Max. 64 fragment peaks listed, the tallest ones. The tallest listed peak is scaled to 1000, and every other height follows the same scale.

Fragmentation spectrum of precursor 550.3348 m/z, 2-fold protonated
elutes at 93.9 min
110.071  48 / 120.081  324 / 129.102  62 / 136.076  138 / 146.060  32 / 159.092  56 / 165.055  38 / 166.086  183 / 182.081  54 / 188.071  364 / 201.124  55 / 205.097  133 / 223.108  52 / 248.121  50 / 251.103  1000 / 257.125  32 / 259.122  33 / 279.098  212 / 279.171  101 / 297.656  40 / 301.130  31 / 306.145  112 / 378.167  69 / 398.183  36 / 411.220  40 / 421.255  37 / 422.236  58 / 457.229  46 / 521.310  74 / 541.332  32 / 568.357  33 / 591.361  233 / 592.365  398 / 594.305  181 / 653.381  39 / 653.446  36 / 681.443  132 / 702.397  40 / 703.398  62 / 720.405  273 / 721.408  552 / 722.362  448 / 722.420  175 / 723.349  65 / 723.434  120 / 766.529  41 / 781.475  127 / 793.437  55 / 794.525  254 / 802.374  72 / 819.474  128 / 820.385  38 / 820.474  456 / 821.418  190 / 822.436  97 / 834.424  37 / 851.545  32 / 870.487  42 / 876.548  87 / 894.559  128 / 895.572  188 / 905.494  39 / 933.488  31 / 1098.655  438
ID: LAQRVLLTW (90%)
Molecular formula: C52H86N14O12; Monoisotopic mass: 1098.6550 Da; Precursor error: +0.1 ppm; Explained intensity: 12%; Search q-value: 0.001; From protein: Transmembrane protein 60 (TMEM60, Q9H2L4); Location: 5-13; Observed mass: 1098.655 Da; Order not fixed by the main ion series: L1-V5
Peak identities: {"Imm-W": 159.092, "y1": 205.097, "y2": 306.145, "prec-H2O^2": 541.332, "b5": 568.357, "a6": 653.446, "b6": 681.443, "a7": 766.529, "b7": 794.525, "b8": 895.572}
Probably mixed in: DYVEGLRVF (2+, m/z 549.29): y1 166.086, b2 279.098, b3 378.167, y3 421.255, y5 591.361, y6 720.405, y7 819.474

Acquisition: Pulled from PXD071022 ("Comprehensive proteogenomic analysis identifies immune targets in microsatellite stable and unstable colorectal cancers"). This one is from Homo sapiens. Sample details: material: primary tumor tissue (colon); clinical group: colorectal adenocarcinoma; extract: HLA class I peptides (W6/32 immunoprecipitation). Undigested sample; no protease applied. For these measurements the instrument was Orbitrap Ascend.